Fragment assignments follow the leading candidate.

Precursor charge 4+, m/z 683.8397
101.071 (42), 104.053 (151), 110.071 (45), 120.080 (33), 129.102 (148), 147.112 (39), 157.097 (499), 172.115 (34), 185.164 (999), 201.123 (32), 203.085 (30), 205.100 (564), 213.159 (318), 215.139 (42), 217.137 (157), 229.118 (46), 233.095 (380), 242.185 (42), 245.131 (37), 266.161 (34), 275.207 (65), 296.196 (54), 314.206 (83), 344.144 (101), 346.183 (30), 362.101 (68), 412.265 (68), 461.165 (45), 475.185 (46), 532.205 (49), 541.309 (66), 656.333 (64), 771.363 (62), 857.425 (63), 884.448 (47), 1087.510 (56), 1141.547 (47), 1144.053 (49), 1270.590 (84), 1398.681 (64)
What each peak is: [(147.112, "y1 +K"), (275.207, "y2 +K"), (412.265, "y3 +H"), (541.309, "y4 +E"), (656.333, "y5 +D"), (771.363, "y6 +D"), (884.448, "y7 +L"), (1141.547, "y9 +EQ"), (1270.590, "y10 +Q(deam)"), (1398.681, "y11 +K"), (857.425, "y14 2+ +AML"), (129.102, "y1-H2O"), (1087.510, "b19-H2O 2+"), (101.071, "immonium Q"), (104.053, "immonium M"), (110.071, "immonium H")]
Potential peptides:
1) VVSM(ox)IENMVAMLKQ(deam)EQLDDEHKK (0.55)
2) VVSMIENM(ox)VAMLKQ(deam)EQLDDEHKK (0.40)
The doubt is over which residue is modified.
Protein match: Uncharacterized protein (PCOR1329_LOCUS33872, A0ABN9SYR4)
Location: 423-445
Observed mass: 2731.330 Da

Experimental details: Species of origin: Prorocentrum donghaiense. The protease used was trypsin. Acquisition details: instrument Q Exactive HF, fragmentation HCD.